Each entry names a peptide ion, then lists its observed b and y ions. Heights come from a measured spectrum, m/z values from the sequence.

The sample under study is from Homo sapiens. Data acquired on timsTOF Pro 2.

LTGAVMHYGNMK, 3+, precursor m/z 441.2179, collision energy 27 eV
-----
	612.281 | 100 [y(5)]
	449.218 | 98 [y(4)]
	749.340 | 90 [y(6)]
	604.781 | 75 [y(11)++]
	554.257 | 75 [y(10)++]
	880.380 | 74 [y(7)]
	375.174 | 71 [y(6)++]
	710.365 | 52 [b(7)]
	437.218 | 49 [b(8)++]
	392.196 | 45 [y(3)]
	490.228 | 45 [y(8)++]
	525.747 | 38 [y(9)++]
	278.153 | 32 [y(2)]
	979.449 | 27 [y(8)]
	440.694 | 23 [y(7)++]
	1050.486 | 19 [y(9)]
	588.270 | 17 [b(11)++]
	1107.507 | 12 [y(10)]
-----

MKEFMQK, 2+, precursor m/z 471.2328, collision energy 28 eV
-----
	682.323 | 100 [y(5)]
	810.418 | 90 [y(6)]
	536.254 | 57 [b(4)]
	406.212 | 52 [y(3)]
	275.171 | 37 [y(2)]
	389.185 | 36 [b(3)]
	667.294 | 27 [b(5)]
	795.353 | 25 [b(6)]
	553.280 | 15 [y(4)]
-----

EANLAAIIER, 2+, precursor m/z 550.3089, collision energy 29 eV
-----
	672.404 | 100 [y(6)]
	601.367 | 80 [y(5)]
	899.531 | 31 [y(8)]
	785.488 | 29 [y(7)]
	530.330 | 29 [y(4)]
	315.130 | 20 [b(3)]
	417.246 | 18 [y(3)]
	304.162 | 12 [y(2)]
	499.251 | 10 [b(5)]
	570.288 | 6 [b(6)]
	683.372 | 5 [b(7)]
	970.568 | 4 [y(9)]
	428.214 | 4 [b(4)]
	796.456 | 3 [b(8)]
-----

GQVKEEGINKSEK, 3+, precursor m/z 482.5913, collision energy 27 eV
-----
	694.873 | 100 [y(12)++]
	630.843 | 67 [y(11)++]
	650.331 | 56 [b(12)++]
	303.166 | 45 [y(5)++]
	491.282 | 45 [y(4)]
	581.309 | 44 [y(10)++]
	671.336 | 43 [b(6)]
	728.357 | 43 [b(7)]
	388.219 | 40 [y(7)++]
	605.325 | 39 [y(5)]
	841.441 | 37 [b(8)]
	1033.516 | 20 [y(9)]
	718.409 | 7 [y(6)]
-----

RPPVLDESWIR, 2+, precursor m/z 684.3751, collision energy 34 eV
-----
	678.393 | 100 [b(6)]
	474.282 | 76 [y(3)]
	561.314 | 73 [y(4)]
	690.357 | 64 [y(5)]
	1211.642 | 45 [y(10)]
	807.436 | 44 [b(7)]
	563.366 | 38 [b(5)]
-----

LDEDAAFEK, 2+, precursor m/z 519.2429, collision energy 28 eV
-----
	924.395 | 100 [y(8)]
	809.368 | 86 [y(7)]
	423.224 | 55 [y(3)]
	494.261 | 50 [y(4)]
	680.325 | 34 [y(6)]
	473.188 | 26 [b(4)]
	565.298 | 24 [y(5)]
	615.262 | 21 [b(6)]
	276.155 | 20 [y(2)]
	762.330 | 15 [b(7)]
	229.118 | 14 [b(2)]
	544.225 | 13 [b(5)]
-----

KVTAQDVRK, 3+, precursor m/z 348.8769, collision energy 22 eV
-----
	645.368 | 100 [y(5)]
	517.309 | 68 [y(4)]
	458.764 | 64 [y(8)++]
	402.282 | 58 [y(3)]
	409.230 | 55 [y(7)++]
	201.645 | 44 [y(3)++]
	716.405 | 42 [y(6)]
	449.759 | 40 [b(8)++]
	817.453 | 31 [y(7)]
	323.188 | 30 [y(5)++]
	358.706 | 28 [y(6)++]
	400.255 | 28 [b(4)]
	228.171 | 24 [b(2)]
	329.218 | 24 [b(3)]
	303.214 | 19 [y(2)]
	528.314 | 15 [b(5)]
	643.341 | 10 [b(6)]
-----

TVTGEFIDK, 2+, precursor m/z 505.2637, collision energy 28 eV
-----
	809.404 | 100 [y(7)]
	708.356 | 22 [y(6)]
	522.292 | 15 [y(4)]
	748.388 | 13 [b(7)]
	651.335 | 12 [y(5)]
	262.140 | 12 [y(2)]
	201.123 | 11 [b(2)]
	635.304 | 9 [b(6)]
	302.171 | 8 [b(3)]
	375.224 | 4 [y(3)]
	488.235 | 4 [b(5)]
	908.472 | 3 [y(8)]
-----

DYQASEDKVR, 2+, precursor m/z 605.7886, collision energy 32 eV
-----
	733.384 | 100 [y(6)]
	407.156 | 82 [b(3)]
	804.421 | 52 [y(7)]
	932.480 | 28 [y(8)]
	402.282 | 21 [y(3)]
	646.352 | 15 [y(5)]
-----